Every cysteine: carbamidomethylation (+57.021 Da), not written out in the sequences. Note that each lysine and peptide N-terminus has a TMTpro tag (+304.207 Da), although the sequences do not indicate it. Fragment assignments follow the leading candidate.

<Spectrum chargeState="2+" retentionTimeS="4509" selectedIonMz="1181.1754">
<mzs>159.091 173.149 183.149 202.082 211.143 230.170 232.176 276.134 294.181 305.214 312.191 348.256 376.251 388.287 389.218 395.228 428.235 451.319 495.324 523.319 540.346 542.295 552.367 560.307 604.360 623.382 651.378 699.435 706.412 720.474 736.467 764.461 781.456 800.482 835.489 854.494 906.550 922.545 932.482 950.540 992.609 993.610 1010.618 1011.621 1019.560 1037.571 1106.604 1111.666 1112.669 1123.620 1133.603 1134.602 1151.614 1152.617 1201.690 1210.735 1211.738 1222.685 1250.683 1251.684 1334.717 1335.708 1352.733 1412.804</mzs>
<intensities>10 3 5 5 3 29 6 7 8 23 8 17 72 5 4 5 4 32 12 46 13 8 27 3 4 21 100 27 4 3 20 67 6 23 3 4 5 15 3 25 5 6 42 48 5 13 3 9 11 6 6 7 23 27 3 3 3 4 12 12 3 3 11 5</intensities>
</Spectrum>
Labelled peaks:
159.09	imm W
183.15	int PL-CO
202.08	int SN
211.14	int PL
276.13	int FQ
294.18	int TPL-H2O
305.21	cleaved tag
312.19	int TPL
348.26	a1
376.25	b1
389.22	int FQL
451.32	y1
495.32	a2
523.32	b2
552.37	y2
560.31	int PLTFT
623.38	a3
651.38	b3
699.44	y3
706.41	y10²⁺
736.47	a4
764.46	b4
800.48	y4
922.55	a5
950.54	b5
992.61	y6-H2O
993.61	y6-H2O 13C
1010.62	y6
1011.62	y6 13C
1019.56	b6-H2O
1037.57	b6
1111.67	y7
1112.67	y7 13C
1123.62	a7
1133.60	b7-H2O
1134.60	b7-H2O 13C
1151.61	b7
1152.62	b7 13C
1210.74	y8
1211.74	y8 13C
1222.69	a8
1250.68	b8
1251.68	b8 13C
Putative peptide: AFQLWSNVTPLTFTK (very strong, 99%)
PTMs: only the fixed ones; Formula: C100[13C]14H175N21[15N]4O28; Calculated mass: 2360.3389 Da; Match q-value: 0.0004; Source protein: Interstitial collagenase (MMP1, P03956); Protein positions: 137-151; Taxon: Homo sapiens

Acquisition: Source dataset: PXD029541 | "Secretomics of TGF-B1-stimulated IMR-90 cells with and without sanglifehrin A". Sample from Homo sapiens. Recorded for this sample: strain: IMR-90; material: lung fibroblast culture supernatant (secretome); method: TMT multiplexed, Orbitrap Fusion Lumos; extract: tryptic peptides. Cleaved with trypsin.